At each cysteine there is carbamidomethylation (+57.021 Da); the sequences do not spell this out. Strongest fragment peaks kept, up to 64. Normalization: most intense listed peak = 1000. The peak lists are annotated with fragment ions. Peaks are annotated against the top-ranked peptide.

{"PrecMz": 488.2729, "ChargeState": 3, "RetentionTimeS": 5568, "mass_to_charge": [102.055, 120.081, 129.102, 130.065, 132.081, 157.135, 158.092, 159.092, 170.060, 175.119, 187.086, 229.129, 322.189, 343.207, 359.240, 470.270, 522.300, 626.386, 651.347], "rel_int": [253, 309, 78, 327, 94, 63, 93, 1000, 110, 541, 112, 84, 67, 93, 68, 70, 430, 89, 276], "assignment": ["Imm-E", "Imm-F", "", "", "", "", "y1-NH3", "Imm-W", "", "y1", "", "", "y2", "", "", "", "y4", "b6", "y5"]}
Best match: KLALEAWESLFR
How sure: fairly high, 90%
Alternatives: none found
Error: -0.8 ppm; Intensity explained: 74%; Backbone bonds with an ion: 5 of 11; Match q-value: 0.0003; Residues the ladder does not order: K1-A6, S9-L10

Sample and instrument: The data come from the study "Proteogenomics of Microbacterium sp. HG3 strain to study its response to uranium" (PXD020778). Taxonomy: Microbacterium sp. Enzyme: trypsin. Data were collected on Q Exactive HF.